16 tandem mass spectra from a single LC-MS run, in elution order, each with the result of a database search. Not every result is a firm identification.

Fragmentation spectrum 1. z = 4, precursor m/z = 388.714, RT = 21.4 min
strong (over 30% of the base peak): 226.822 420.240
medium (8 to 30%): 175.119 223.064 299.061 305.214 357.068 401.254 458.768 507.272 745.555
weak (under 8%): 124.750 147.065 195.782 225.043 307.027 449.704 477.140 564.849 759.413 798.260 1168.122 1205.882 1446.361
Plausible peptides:
1. (+304.21)-DSEDGK(+304.21)HR | 0.95
Ions assigned: 175.119 -> y1; 401.254 -> y4(2+); 458.768 -> y5(2+); 420.240 -> b1; 507.272 -> b2; 305.214 -> whole tag

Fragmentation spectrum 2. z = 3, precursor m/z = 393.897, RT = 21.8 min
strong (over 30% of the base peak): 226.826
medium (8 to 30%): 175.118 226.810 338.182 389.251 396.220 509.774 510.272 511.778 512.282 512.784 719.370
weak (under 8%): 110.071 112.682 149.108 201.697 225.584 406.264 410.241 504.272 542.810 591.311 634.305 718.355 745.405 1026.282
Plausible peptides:
1. (+304.21)-RQSDITR | 0.95
Ions assigned: 175.118 -> y1; 389.251 -> y3; 504.272 -> y4; 591.311 -> y5; 719.370 -> y6; 396.220 -> b4(2+)

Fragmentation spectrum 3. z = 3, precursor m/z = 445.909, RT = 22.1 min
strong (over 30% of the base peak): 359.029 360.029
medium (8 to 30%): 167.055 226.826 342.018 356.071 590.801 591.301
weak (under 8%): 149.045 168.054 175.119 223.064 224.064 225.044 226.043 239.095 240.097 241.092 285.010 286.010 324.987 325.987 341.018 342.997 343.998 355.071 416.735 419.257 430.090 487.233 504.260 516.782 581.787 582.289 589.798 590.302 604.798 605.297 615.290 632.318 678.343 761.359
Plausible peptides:
1. (+304.21)-NREQPMTR | 0.90
Ions assigned: 175.119 -> y1; 504.260 -> y4; 632.318 -> y5; 761.359 -> y6; 419.257 -> b1; 416.735 -> b4(2+); 487.233 -> y4-NH3; 615.290 -> y5-NH3

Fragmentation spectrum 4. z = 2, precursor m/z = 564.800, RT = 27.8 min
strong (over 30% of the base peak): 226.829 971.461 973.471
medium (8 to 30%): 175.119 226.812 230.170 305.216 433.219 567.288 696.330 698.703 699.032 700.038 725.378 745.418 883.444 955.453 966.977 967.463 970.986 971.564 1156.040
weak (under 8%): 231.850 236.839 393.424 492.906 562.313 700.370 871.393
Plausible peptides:
1. (+304.21)-QEYTGAR | 0.90
Ions assigned: 175.119 -> y1; 567.288 -> y5; 696.330 -> y6; 562.313 -> b2; 725.378 -> b3; 883.444 -> b5; 305.216 -> whole tag

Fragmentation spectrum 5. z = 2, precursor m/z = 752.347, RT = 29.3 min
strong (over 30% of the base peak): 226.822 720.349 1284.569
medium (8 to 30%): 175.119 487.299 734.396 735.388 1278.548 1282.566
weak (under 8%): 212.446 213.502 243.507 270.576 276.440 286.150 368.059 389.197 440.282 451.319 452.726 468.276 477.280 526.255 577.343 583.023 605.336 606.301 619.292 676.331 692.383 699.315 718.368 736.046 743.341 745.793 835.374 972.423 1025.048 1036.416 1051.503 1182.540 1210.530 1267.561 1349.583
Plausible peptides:
1. (+304.21)-YHSETEMM(+15.99)R | 0.85
2. (+304.21)-YHSETEM(+15.99)MR | 0.05
The doubt is over which residue is modified.
Ions assigned (first sequence): 175.119 -> y1; 1036.416 -> y8; 468.276 -> b1; 605.336 -> b2; 1051.503 -> b6; 526.255 -> b6(2+); 1182.540 -> b7; 389.197 -> y3-CH4SO; 972.423 -> y8-CH4SO; 452.726 -> b5-H2O(2+); 440.282 -> a1; 577.343 -> a2; 720.349 -> parent-CH4SO(2+); 743.341 -> parent-H2O(2+)

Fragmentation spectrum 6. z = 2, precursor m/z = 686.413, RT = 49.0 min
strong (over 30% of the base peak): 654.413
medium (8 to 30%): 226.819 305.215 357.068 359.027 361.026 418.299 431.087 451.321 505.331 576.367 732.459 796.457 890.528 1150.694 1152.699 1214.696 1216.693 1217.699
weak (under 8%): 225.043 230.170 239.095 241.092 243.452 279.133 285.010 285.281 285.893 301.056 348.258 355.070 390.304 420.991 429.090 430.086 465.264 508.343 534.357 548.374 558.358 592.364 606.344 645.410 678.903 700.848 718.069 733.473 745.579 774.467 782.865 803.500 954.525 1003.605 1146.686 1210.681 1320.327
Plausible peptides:
1. (+304.21)-LSAPTM(+15.99)K(+304.21) | 0.70
Ions assigned: 451.321 -> y1; 796.457 -> y4; 954.525 -> y6; 418.299 -> b1; 505.331 -> b2; 576.367 -> b3; 774.467 -> b5; 534.357 -> y2-CH4SO; 732.459 -> y4-CH4SO; 803.500 -> y5-CH4SO; 890.528 -> y6-CH4SO; 558.358 -> b3-H2O; 390.304 -> a1; 548.374 -> a3; 654.413 -> parent-CH4SO(2+); 305.215 -> whole tag

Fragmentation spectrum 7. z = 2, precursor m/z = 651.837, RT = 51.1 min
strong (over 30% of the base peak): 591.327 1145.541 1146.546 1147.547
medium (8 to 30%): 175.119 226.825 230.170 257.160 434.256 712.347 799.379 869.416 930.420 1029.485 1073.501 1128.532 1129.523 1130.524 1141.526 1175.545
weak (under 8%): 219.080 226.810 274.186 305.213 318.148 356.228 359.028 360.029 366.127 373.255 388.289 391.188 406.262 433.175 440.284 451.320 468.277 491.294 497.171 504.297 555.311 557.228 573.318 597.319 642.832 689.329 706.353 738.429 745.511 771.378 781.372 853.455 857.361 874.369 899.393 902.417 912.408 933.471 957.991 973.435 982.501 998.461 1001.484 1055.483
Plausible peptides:
1. (+304.21)-EYDSMVVR | 0.99
Ions assigned: 175.119 -> y1; 274.186 -> y2; 373.255 -> y3; 504.297 -> y4; 591.327 -> y5; 706.353 -> y6; 869.416 -> y7; 434.256 -> b1; 597.319 -> b2; 712.347 -> b3; 799.379 -> b4; 930.420 -> b5; 1029.485 -> b6; 257.160 -> y2-NH3; 356.228 -> y3-NH3; 573.318 -> y5-H2O; 689.329 -> y6-NH3; 781.372 -> b4-H2O; 912.408 -> b5-H2O; 406.262 -> a1; 771.378 -> a4; 642.832 -> parent-H2O(2+); 318.148 -> internal-SMV; 366.127 -> internal-YDS; 433.175 -> internal-DSMV; 497.171 -> internal-YDSM; 305.213 -> whole tag

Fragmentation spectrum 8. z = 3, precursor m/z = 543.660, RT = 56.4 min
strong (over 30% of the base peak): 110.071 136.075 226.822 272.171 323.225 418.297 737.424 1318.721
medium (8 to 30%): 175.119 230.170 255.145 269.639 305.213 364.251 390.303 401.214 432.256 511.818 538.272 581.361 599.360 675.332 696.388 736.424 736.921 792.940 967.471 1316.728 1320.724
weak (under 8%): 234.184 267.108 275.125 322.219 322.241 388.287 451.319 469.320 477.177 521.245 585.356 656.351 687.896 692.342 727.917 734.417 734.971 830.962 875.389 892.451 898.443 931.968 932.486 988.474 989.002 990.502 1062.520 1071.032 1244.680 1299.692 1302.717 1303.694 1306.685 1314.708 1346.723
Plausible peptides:
1. (+304.21)-K(+304.21)SIMELSGR | 0.90
Ions assigned: 175.119 -> y1; 432.256 -> y4; 692.342 -> y6; 892.451 -> y8; 469.320 -> b3(2+); 599.360 -> b5(2+); 305.213 -> whole tag

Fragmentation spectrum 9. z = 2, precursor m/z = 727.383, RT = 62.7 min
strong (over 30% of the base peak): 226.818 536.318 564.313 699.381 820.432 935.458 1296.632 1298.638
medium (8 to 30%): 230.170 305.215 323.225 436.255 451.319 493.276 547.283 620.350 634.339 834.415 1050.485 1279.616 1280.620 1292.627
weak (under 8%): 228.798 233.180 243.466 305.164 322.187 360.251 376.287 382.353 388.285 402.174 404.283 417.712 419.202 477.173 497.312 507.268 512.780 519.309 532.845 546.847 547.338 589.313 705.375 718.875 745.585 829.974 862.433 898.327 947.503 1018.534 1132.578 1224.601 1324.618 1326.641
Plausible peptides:
1. (+304.21)-VDDAELANFR | 0.99
Ions assigned: 322.187 -> y2; 507.268 -> y4; 620.350 -> y5; 820.432 -> y7; 935.458 -> y8; 1050.485 -> y9; 404.283 -> b1; 519.309 -> b2; 634.339 -> b3; 705.375 -> b4; 834.415 -> b5; 947.503 -> b6; 1018.534 -> b7; 1132.578 -> b8; 305.164 -> y2-NH3; 419.202 -> y3-NH3; 376.287 -> a1; 718.875 -> parent-NH3(2+); 305.215 -> whole tag

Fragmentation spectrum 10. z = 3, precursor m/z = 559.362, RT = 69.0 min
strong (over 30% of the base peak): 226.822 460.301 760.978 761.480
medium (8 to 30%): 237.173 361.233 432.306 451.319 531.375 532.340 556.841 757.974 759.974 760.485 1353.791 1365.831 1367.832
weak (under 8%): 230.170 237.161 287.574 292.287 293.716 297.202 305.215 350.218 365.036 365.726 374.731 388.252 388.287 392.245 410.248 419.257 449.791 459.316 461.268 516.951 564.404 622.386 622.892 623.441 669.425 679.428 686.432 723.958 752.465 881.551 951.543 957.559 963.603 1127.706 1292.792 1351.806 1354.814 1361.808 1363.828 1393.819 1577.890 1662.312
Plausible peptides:
1. (+304.21)-NIPLRVDLK(+304.21) | 0.90
Ions assigned: 451.319 -> y1; 564.404 -> y2; 679.428 -> y3; 419.257 -> b1; 532.340 -> b2; 449.791 -> b5(2+); 556.841 -> b7(2+); 760.485 -> y4-H2O; 1127.706 -> y7-NH3; 881.551 -> b5-NH3; 305.215 -> whole tag

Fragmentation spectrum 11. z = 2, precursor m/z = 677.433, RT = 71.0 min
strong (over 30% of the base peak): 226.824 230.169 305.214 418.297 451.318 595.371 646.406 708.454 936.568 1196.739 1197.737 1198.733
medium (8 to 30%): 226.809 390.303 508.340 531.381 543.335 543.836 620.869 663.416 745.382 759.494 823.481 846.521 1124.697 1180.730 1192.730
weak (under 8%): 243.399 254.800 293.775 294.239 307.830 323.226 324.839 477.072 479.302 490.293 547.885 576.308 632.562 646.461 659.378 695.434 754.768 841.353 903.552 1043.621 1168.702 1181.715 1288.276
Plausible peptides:
1. (+304.21)-IIDLSGK(+304.21) | 0.90
2. (+304.21)-LIDLSGK(+304.21) | 0.05
Mass alone cannot separate the I and L versions.
Ions assigned (first sequence): 451.318 -> y1; 508.340 -> y2; 595.371 -> y3; 708.454 -> y4; 823.481 -> y5; 936.568 -> y6; 418.297 -> b1; 531.381 -> b2; 646.406 -> b3; 759.494 -> b4; 846.521 -> b5; 903.552 -> b6; 390.303 -> a1; 305.214 -> whole tag

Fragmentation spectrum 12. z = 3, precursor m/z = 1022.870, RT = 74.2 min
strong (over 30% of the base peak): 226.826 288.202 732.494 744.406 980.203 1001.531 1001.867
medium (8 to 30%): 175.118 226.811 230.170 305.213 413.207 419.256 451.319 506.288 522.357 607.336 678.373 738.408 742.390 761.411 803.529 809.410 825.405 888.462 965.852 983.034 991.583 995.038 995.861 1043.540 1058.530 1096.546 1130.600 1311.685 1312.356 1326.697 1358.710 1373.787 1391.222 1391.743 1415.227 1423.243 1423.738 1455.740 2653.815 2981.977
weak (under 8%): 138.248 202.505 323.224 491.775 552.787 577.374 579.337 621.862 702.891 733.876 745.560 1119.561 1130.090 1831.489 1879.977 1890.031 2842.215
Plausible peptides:
1. (+304.21)-NSTAM(+15.99)LTTFNEVNM(+15.99)K(+304.21)PIMDLR | 0.85
Ions assigned: 175.118 -> y1; 288.202 -> y2; 744.406 -> y6; 419.256 -> b1; 506.288 -> b2; 607.336 -> b3; 678.373 -> b4; 825.405 -> b5; 1373.787 -> y9-CH4SO; 761.411 -> b5-CH4SO; 579.337 -> a3; 1001.531 -> parent-CH4SO(3+); 305.213 -> whole tag; 1001.867 -> parent-CH4SO(3+) M+1

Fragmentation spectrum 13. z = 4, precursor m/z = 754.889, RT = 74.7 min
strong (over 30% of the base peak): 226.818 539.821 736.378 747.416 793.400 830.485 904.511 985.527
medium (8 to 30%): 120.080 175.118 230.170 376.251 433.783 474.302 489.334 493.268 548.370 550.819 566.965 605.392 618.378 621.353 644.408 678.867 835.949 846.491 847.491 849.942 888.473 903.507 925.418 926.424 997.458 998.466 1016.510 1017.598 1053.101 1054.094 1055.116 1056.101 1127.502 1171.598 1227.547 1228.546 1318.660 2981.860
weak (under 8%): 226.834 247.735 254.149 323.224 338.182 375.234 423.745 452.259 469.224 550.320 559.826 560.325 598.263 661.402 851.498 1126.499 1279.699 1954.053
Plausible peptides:
1. (+304.21)-EK(+304.21)PDYDDNLFGEPDEGIVISR | 0.98
Ions assigned: 175.118 -> y1; 375.234 -> y3; 474.302 -> y4; 644.408 -> y6; 888.473 -> y8; 985.527 -> y9; 493.268 -> y9(2+); 1171.598 -> y11; 1318.660 -> y12; 433.783 -> b2(2+); 539.821 -> b4(2+); 621.353 -> b5(2+); 678.867 -> b6(2+); 736.378 -> b7(2+); 793.400 -> b8(2+); 849.942 -> b9(2+); 1016.510 -> b12(2+); 120.080 -> immonium F

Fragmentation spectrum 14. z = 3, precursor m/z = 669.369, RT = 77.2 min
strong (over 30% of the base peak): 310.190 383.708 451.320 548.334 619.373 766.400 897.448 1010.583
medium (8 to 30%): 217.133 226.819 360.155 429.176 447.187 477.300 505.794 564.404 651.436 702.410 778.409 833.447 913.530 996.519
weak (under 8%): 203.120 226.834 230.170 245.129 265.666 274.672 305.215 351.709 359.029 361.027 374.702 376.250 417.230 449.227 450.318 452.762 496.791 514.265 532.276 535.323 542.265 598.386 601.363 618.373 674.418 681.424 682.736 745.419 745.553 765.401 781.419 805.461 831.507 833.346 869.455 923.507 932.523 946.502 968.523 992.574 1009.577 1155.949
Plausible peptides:
1. (+304.21)-ATAAM(+15.99)MVPFDSIK(+304.21) | 0.99
Ions assigned: 451.320 -> y1; 564.404 -> y2; 651.436 -> y3; 913.530 -> y5; 1010.583 -> y6; 505.794 -> y6(2+); 765.401 -> y11(2+); 376.250 -> b1; 477.300 -> b2; 548.334 -> b3; 619.373 -> b4; 766.400 -> b5; 897.448 -> b6; 996.519 -> b7; 992.574 -> y6-H2O; 496.791 -> y6-H2O(2+); 601.363 -> b4-H2O; 702.410 -> b5-CH4SO; 833.447 -> b6-CH4SO; 932.523 -> b7-CH4SO; 869.455 -> a6; 968.523 -> a7; 217.133 -> internal-PF-CO; 245.129 -> internal-PF; 360.155 -> internal-PFD; 447.187 -> internal-PFDS; 305.215 -> whole tag

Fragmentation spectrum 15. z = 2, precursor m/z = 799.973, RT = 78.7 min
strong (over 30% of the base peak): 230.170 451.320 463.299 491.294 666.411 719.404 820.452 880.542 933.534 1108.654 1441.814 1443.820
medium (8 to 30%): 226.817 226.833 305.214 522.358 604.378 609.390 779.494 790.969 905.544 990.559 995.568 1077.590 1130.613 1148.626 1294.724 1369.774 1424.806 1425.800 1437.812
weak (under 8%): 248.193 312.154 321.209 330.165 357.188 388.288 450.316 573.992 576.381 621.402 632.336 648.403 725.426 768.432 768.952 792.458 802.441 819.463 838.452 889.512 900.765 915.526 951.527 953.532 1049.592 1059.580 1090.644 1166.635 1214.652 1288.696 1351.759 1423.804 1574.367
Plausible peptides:
1. (+304.21)-WLDTLGSAK(+304.21) | 0.99
Ions assigned: 451.320 -> y1; 522.358 -> y2; 609.390 -> y3; 666.411 -> y4; 779.494 -> y5; 880.542 -> y6; 995.568 -> y7; 1108.654 -> y8; 491.294 -> b1; 604.378 -> b2; 719.404 -> b3; 820.452 -> b4; 933.534 -> b5; 990.559 -> b6; 1077.590 -> b7; 1148.626 -> b8; 648.403 -> y4-H2O; 1090.644 -> y8-H2O; 802.441 -> b4-H2O; 915.526 -> b5-H2O; 1059.580 -> b7-H2O; 1130.613 -> b8-H2O; 463.299 -> a1; 576.381 -> a2; 792.458 -> a4; 905.544 -> a5; 1049.592 -> a7; 790.969 -> parent-H2O(2+); 312.154 -> internal-LDT-H2O; 330.165 -> internal-LDT; 305.214 -> whole tag

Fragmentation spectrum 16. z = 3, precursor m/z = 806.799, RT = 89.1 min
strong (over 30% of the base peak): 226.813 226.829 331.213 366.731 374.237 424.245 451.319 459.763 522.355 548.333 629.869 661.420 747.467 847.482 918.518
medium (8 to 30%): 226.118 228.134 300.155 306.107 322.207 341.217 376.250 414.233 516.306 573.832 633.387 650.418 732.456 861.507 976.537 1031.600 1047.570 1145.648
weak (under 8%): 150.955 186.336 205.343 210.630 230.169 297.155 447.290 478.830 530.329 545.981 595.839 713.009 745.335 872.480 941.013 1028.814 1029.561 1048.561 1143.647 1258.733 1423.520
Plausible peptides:
1. (+304.21)-AATLADAINLLADNPQAK(+304.21) | 0.99
Ions assigned: 451.319 -> y1; 522.355 -> y2; 650.418 -> y3; 747.467 -> y4; 374.237 -> y4(2+); 861.507 -> y5; 976.537 -> y6; 1047.570 -> y7; 376.250 -> b1; 447.290 -> b2; 548.333 -> b3; 661.420 -> b4; 732.456 -> b5; 847.482 -> b6; 918.518 -> b7; 1031.600 -> b8; 1145.648 -> b9; 1258.733 -> b10; 633.387 -> y3-NH3; 1029.561 -> y7-H2O; 530.329 -> b3-H2O; 226.118 -> internal-PQ; 228.134 -> internal-IN; 297.155 -> internal-PQA; 300.155 -> internal-LAD; 341.217 -> internal-INL

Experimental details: Peptides were produced with trypsin as the protease. Source instrument: Orbitrap Fusion Lumos.